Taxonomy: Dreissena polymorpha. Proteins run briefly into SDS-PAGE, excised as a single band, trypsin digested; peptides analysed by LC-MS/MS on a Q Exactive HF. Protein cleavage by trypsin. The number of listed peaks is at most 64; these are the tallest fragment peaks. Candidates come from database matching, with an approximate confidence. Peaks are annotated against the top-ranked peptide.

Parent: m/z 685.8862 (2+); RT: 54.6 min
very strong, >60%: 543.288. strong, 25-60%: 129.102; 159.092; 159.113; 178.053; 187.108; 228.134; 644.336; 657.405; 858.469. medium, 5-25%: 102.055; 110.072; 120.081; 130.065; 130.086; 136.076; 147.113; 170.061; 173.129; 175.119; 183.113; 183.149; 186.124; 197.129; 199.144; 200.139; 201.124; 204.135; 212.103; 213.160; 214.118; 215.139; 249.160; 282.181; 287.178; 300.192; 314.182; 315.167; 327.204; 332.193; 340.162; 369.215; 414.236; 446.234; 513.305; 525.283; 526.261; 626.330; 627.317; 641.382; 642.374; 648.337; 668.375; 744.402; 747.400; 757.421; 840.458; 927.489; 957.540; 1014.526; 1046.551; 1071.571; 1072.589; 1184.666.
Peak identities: 543.288 (y5), 858.469 (y8), 159.113 (a2), 187.108 (b2), 228.134 (internal LN), 644.336 (y6), 129.102 (y1-18), 757.421 (y7), 840.458 (y8-18), 957.540 (y9), 186.124 (y2-18), 526.261 (y5-17), 300.192 (b3), 1071.571 (y10), 414.236 (b4), 340.162 (internal PNQ), 282.181 (b3-18), 332.193 (y3), 215.139 (internal TL), 214.118 (internal NV), 315.167 (y3-17), 147.113 (y1), 513.305 (b5), 201.124 (internal VT), 183.113 (internal VT-18), 200.139 (internal LN-28), 327.204 (internal VLN), 446.234 (y4), 204.135 (y2), 642.374 (y12(2+)), 197.129 (internal TL-18), 173.129 (internal VT-28), 626.330 (y6-18), 213.160 (internal VL), 212.103 (internal PN), 130.086 (y1-17), 1184.666 (y11), 314.182 (y3-18), 627.317 (y6-17)
Suggested sequence: SVLNVTLTPNQGK, probability 0.99
Modified residues: none | Elemental formula: C59H103N17O20 | Monoisotopic mass: 1369.7565 Da | Backbone bonds with an ion: 12 of 12 | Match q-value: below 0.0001 | Organism: Dreissena polymorpha